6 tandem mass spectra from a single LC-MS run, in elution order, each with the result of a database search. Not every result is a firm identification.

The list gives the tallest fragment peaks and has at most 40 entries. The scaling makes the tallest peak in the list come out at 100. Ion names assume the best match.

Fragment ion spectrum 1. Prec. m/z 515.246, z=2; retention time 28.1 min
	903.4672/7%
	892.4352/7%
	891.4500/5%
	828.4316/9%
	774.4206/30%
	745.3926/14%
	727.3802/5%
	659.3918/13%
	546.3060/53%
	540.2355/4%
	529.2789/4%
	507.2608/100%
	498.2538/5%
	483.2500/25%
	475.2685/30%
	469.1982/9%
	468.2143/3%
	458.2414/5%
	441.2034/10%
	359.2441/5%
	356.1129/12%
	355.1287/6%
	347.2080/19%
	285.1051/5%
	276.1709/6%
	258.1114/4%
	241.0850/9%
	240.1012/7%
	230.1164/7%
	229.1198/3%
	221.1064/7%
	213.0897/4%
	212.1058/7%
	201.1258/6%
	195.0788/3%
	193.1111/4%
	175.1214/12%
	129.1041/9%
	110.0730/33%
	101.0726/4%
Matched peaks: immonium H = 110.07; prec-CH4SO++ = 483.25; y7 = 745.39; y1 = 175.12; y8-CH4SO = 828.43; b2-CH4SO = 221.11; y8 = 892.44; b2 = 285.11; y3 = 359.24; y7-H2O = 727.38
Possible peptides:
- HM(ox)GVDDALR 0.90
Modifications: oxidation on M2 | Chemical formula: C41H68N14O15S

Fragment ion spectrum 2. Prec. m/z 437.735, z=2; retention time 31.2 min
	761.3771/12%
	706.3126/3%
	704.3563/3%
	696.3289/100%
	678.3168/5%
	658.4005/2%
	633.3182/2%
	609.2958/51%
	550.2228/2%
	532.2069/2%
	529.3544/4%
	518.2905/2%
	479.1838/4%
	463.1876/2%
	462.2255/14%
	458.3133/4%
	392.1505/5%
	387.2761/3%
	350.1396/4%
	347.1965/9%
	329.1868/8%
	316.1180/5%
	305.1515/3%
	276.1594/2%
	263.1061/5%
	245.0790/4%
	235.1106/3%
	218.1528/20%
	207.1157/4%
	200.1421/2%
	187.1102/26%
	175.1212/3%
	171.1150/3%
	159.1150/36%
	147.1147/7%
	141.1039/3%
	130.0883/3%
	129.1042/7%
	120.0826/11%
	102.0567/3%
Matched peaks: y7 = 761.38; y1 = 147.11; y1-H2O = 129.10; b2 = 171.12; y6 = 704.36; immonium E = 102.06; y1-NH3 = 130.09; y4 = 518.29; y5 = 633.32; y2 = 276.16
Possible peptides:
- LGADIEEK 0.90
Modifications: none | Chemical formula: C37H63N9O15
Probable second peptide in the scan: ESEAALVR (2+), giving y1 = 175.12; y3 = 387.28; y4 = 458.31; y5 = 529.35; y6 = 658.40

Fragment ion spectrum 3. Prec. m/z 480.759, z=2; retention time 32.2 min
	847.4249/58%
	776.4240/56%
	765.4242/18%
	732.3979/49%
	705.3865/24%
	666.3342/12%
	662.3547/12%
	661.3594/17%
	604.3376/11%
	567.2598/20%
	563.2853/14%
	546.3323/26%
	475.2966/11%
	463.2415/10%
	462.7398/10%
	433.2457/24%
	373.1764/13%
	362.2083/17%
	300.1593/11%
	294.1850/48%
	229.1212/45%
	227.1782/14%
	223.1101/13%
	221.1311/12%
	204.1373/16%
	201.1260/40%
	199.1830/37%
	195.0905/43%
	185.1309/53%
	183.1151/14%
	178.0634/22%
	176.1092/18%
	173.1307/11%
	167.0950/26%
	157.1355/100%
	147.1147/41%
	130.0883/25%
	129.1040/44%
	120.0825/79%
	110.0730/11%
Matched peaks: y8 = 847.42; y7 = 732.40; b2 = 229.12; y1-H2O = 129.10; y1 = 147.11; a2 = 201.13; y5 = 546.33; y1-NH3 = 130.09; y4 = 433.25; y6 = 661.36; y3 = 362.21; b3 = 300.16
Possible peptides:
- IDADIANTK 0.99
Modifications: none | Chemical formula: C40H69N11O16

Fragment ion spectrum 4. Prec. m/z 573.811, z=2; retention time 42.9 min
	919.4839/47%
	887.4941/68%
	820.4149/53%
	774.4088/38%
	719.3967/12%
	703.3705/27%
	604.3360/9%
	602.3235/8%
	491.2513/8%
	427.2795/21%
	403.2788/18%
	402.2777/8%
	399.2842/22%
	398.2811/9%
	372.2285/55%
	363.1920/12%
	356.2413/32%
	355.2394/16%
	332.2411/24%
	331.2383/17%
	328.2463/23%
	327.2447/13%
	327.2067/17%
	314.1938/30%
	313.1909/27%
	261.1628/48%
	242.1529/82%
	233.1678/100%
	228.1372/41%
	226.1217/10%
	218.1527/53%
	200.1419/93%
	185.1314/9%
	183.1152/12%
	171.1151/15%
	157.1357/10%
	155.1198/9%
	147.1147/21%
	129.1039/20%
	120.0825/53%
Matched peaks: a2 = 200.14; y7 = 820.41; y8 = 919.48; b2 = 228.14; y1 = 147.11; y1-H2O = 129.10; b3 = 327.21; y3 = 363.19; y5 = 604.34; y4 = 491.25
Possible peptides:
- NLVSELQSEK 0.50
- NLVSEIQSEK 0.50
The sequence fits with Ile and with Leu.
Probable second peptide in the scan: FILATTEPQK (2+), giving b2 = 261.16; y3 = 372.23; y5 = 602.32; y6 = 703.37; y7 = 774.41; y8 = 887.49

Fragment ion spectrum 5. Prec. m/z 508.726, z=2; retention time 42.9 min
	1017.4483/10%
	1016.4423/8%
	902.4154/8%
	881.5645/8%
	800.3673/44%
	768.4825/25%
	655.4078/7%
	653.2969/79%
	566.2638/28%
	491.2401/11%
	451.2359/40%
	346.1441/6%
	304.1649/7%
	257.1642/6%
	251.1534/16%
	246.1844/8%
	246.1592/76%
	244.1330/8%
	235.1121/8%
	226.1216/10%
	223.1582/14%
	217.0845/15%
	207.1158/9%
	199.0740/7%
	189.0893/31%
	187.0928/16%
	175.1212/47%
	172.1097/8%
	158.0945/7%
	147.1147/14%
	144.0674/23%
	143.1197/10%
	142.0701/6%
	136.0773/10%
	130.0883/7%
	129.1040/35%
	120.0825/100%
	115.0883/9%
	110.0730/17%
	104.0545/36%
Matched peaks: immonium F = 120.08; y5 = 653.30; y1 = 175.12; y6 = 800.37; y3 = 451.24; a2 = 189.09; y4 = 566.26; b2 = 217.08; prec isotope = 1017.45; internal FS-CO = 207.12; prec = 1016.44; internal FS = 235.11; b2-H2O = 199.07; y1-NH3 = 158.09; y2 = 304.16; b3-H2O = 346.14
Possible peptides:
- DTFSDFER 0.99
Modifications: none | Chemical formula: C44H61N11O17

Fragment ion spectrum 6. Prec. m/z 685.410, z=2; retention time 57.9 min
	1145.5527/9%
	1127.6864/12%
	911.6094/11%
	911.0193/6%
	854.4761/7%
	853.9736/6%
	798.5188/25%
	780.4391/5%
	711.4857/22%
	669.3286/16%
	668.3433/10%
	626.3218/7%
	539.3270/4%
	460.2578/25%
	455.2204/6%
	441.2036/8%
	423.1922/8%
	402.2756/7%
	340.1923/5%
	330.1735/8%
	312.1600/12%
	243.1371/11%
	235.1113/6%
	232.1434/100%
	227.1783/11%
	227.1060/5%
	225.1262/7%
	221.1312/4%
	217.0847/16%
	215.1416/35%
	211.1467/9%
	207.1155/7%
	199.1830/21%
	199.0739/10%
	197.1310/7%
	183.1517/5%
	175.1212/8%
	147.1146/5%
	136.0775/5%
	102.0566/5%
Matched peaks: a2 = 215.14; y8 = 798.52; y7 = 711.49; y11 = 1127.69; b3-H2O = 312.16; y9 = 911.61; b2 = 243.14; b3 = 330.17; b4-H2O = 441.20; y4 = 402.28; b2-H2O = 225.13; a1 = 102.06; y1 = 147.11
Possible peptides:
- ELSELSPLVAAIK 0.99
Modifications: none | Chemical formula: C62H108N14O20

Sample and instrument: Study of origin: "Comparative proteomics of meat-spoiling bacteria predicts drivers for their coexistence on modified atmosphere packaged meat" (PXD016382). Sample conditions: material: bacterial cells; medium: meat simulation medium; time: exponential growth phase. Digest: trypsin. Fragmentation: HCD; instrument: Q Exactive HF-X.